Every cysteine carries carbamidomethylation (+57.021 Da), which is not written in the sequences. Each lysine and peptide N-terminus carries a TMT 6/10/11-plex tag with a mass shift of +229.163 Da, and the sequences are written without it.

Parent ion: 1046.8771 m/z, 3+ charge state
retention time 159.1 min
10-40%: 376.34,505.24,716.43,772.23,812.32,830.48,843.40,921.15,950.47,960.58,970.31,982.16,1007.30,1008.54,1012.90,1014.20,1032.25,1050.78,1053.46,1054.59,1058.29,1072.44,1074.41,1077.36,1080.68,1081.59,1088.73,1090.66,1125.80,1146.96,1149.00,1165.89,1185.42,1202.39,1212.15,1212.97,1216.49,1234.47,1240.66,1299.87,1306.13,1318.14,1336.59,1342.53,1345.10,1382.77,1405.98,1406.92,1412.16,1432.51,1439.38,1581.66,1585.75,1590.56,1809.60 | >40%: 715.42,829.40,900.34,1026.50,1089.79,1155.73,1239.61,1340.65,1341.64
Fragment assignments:
1340.65,b10
829.40,y5
1239.61,b9
715.42,y4
1155.73,b19 2+
1341.64,b10 isotope
1026.50,b16 2+
1089.79,b18 2+
900.34,y14 2+
843.40,b6
1240.66,b9 isotope
830.48,y5 isotope
716.43,y4 isotope
950.47,y15 2+
1054.59,b17 2+
960.58,y6
1216.49,y9
505.24,y2
1412.16,y23 2+
1053.46,b8
772.23,b5
1318.14,b22 2+
376.34,y1
1149.00,y18 2+
ID: SPETQAPLWTPEEINQGAMNPLEK (99%)
Modifications: only the fixed ones; Molecular formula: C133[13C]8H222N32[15N]2O44S; Matched intensity: 56%; Bond coverage: 14 of 23; From protein: Nestin (NES, P48681); Organism: Homo sapiens; Measured neutral mass: 3137.609 Da; Residues whose order the peaks leave open: P2-Q5, P7-L8, P11-N15, P21-L22

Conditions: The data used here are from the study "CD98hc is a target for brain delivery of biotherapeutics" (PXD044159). The analysed material came from Homo sapiens. Proteolytic enzyme: trypsin. Peptides were fragmented with CID and the spectra were recorded on Orbitrap Fusion. Expect fragment mass errors of up to 0.5 m/z.